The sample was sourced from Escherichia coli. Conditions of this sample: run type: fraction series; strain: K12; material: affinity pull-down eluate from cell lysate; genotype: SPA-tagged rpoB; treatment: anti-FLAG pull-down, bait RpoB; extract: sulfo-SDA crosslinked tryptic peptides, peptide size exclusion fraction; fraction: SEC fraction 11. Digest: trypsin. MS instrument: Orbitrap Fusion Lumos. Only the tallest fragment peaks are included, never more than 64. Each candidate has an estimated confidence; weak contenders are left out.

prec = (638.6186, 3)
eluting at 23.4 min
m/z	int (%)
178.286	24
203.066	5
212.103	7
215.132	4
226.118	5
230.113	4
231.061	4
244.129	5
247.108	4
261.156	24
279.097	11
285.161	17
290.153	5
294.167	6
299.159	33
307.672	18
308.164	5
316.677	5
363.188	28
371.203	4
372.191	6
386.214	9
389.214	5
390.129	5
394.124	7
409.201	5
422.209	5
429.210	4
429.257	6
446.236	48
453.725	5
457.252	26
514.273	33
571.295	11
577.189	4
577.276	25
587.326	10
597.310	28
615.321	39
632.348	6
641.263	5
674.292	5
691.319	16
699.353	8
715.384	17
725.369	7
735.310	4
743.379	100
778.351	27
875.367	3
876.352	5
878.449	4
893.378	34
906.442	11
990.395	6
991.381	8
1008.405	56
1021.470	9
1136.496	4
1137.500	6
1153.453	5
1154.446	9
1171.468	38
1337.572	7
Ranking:
#1 TRGAAGTQYDDSNMGQNK (prob. 99%)
Theoretical neutral mass: 1912.8334 Da | Mass error: +0.3 ppm | Matched intensity: 85% | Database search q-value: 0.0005 | Precursor neutral mass: 1912.834 Da | Order not fixed by the main ion series: T1-A4, N17-K18
Matched peaks:
743.379	b8
1008.405	y9
446.236	y4
615.321	b7
1171.468	y10
893.378	y8
299.159	b7-H2O 2+
514.273	b6
363.188	b8-H2O 2+
597.310	b7-H2O
778.351	y7
457.252	b5
577.276	y5
261.156	y2
715.384	a8
691.319	y6
279.097	internal YD
906.442	b9
587.326	a7
1021.470	b10
386.214	b4
1154.446	y10-NH3
991.381	y9-NH3
212.103	internal TQ-H2O
725.369	b8-H2O
394.124	internal YDD
1337.572	b13
429.257	a5
990.395	y9-H2O
372.191	b8 2+
1137.500	b11 13C
244.129	y2-NH3
876.352	y8-NH3
308.164	b7 2+
453.725	b9 2+
389.214	y3
203.066	internal DS
674.292	y6-NH3
1153.453	y10-H2O
641.263	y11-H2O 2+
429.210	y4-NH3
231.061	internal DD
230.113	internal TQ
1136.496	b11
878.449	a9
371.203	y3-H2O
875.367	y8-H2O